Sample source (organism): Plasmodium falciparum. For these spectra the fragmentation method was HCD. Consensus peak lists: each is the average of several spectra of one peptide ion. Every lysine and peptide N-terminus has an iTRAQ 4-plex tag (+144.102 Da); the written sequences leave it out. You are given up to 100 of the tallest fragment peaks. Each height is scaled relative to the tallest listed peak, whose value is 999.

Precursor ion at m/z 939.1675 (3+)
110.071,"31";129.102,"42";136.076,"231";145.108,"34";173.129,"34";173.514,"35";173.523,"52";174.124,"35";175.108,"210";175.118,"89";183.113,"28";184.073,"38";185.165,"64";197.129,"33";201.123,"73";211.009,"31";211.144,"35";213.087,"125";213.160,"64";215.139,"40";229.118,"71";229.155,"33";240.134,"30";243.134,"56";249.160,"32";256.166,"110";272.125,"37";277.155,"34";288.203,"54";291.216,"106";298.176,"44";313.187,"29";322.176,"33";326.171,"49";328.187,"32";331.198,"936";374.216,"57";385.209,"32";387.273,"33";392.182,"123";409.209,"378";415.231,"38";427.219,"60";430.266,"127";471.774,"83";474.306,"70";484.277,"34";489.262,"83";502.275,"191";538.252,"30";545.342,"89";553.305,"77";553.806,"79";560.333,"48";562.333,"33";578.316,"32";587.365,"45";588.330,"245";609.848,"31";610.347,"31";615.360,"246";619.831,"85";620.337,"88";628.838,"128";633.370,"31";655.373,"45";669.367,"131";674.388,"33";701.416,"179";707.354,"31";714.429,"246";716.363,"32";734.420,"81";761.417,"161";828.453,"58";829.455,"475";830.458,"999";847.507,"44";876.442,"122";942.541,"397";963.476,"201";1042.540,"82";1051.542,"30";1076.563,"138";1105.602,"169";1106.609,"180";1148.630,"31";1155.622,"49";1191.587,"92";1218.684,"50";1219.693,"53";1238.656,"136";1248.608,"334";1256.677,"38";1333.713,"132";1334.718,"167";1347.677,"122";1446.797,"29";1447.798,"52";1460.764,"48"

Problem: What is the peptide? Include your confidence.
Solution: MVNVLEPDITVIVGDLSDSEASVLR [99%]

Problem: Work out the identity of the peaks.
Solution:
y1: 175.12
y2: 288.20
y3: 387.27
y4: 474.31
y5: 545.34
y6: 674.39
y7: 761.42
y8: 876.44
y9: 963.48
y10: 1076.56
y11: 1191.59
y12: 1248.61
y13: 1347.68
y14: 1460.76
b3: 489.26
b4: 588.33
b5: 701.42
b6: 830.46
b8: 1042.54
b9: 1155.62
b10: 1256.68
b10-H2O: 1238.66
a4: 560.33
internal VGD: 272.13
internal VNV: 313.19
internal PDI: 326.17
internal IVGD: 385.21
internal PDIT: 427.22
tag ion: 145.11